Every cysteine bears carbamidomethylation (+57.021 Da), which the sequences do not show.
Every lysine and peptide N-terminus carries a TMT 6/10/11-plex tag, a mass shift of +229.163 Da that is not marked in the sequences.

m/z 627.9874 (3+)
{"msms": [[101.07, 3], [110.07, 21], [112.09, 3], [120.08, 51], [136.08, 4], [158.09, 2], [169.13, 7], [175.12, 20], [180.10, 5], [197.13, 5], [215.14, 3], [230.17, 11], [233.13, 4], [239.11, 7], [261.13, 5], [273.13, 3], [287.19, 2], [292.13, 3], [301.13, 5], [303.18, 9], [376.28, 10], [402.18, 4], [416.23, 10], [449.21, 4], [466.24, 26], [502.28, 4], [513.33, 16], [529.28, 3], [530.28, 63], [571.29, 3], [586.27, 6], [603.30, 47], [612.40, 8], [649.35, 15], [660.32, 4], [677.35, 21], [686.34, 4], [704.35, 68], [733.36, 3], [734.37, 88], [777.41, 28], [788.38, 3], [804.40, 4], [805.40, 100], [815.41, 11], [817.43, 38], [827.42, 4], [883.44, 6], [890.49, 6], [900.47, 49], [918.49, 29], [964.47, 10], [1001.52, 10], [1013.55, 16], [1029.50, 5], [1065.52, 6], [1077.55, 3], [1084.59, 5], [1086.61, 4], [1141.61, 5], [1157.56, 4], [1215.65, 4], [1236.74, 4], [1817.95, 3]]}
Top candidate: GENFGALM[+15.9949]ITHYQR
Assignment confidence: 99%
Modified residues: oxidation on M8
Chemical formula: C80[13C]4H129N22[15N]O24S
Calculated mass: 1880.9406 Da
Precursor error: -0.1 ppm
Cleavages seen: 13 of 13
Neutral mass: 1880.940 Da
Order taken from the database: none
Assigned peaks: b6 = 805.40; b5 = 734.37; y5 = 704.35; b3 = 530.28; imm F = 120.08; y7-64 = 900.47; y4 = 603.30; y6 = 817.43; b7 = 918.49; a6 = 777.41; y3 = 466.24; imm H = 110.07; b4 = 677.35; y1 = 175.12; y8-64 = 1013.55; a4 = 649.35; intact tag = 230.17; b2 = 416.23; y7 = 964.47; b8-64 = 1001.52; y2 = 303.18; internal TH = 239.11; a7 = 890.49; y4-17 = 586.27; b8 = 1065.52; y10-64 = 1141.61; internal IT-18 = 197.13; y9-64 = 1084.59; internal LM[+15.9949] = 261.13; internal HY = 301.13; a3 = 502.28; internal THY = 402.18; y3-17 = 449.21; internal LM[+15.9949]-28 = 233.13; y5-18 = 686.34; imm Y = 136.08; b4-17 = 660.32; b10-64 = 1215.65; internal YQ = 292.13; b6-17 = 788.38; y8 = 1077.55; internal IT = 215.14; imm Q = 101.07; imm R-17 = 112.09; internal HY-28 = 273.13; y1-17 = 158.09; b1 = 287.19

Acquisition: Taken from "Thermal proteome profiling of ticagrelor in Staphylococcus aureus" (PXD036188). The sample comes from Staphylococcus aureus. Sample conditions: tmt mix: ticagrelor doses and temperatures (2D thermal proteome profiling). Protein cleavage by trypsin. Data acquired on Q Exactive.